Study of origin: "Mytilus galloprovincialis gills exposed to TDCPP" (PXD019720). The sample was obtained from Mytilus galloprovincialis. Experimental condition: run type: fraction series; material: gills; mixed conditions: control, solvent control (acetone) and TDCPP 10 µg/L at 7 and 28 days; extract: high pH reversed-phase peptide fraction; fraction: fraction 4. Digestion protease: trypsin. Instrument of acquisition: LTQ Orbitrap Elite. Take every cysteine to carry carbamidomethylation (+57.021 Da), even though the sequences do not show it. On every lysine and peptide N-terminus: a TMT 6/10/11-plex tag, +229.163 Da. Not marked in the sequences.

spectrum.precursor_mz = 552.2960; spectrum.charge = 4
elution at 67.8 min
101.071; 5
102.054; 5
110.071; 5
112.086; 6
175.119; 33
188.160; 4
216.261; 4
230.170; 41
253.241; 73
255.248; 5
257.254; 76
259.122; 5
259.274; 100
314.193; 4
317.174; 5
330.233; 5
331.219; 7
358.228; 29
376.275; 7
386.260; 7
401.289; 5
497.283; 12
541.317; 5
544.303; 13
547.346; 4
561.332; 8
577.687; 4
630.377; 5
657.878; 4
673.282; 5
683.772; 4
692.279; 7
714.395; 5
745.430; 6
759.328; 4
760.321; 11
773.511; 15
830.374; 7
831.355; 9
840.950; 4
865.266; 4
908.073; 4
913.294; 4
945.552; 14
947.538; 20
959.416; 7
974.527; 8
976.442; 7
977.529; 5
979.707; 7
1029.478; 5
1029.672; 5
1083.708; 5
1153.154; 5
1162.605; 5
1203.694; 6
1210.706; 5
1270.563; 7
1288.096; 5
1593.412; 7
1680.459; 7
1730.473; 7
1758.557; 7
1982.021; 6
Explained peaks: {"175.119": "y1", "331.219": "y2", "976.442": "y8", "358.228": "b1", "544.303": "b2", "314.193": "y2-NH3", "673.282": "y5-NH3", "760.321": "y6-NH3", "830.374": "y7-H2O", "831.355": "y7-NH3", "959.416": "y8-NH3", "330.233": "a1", "101.071": "imm Q", "102.054": "imm E", "112.086": "imm R-NH3", "230.170": "intact tag"}
Best candidate: QWKETVQASDEDRR [fairly confident, 90%]
PTMs: only the fixed ones | Molecular formula: C88[13C]8H154N26[15N]2O31 | Calculated mass: 2205.1544 Da | Bond coverage: 5 of 13 | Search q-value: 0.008 | Neutral mass: 2205.155 Da | Stretches of unproven order: K3-V6, Q7-D12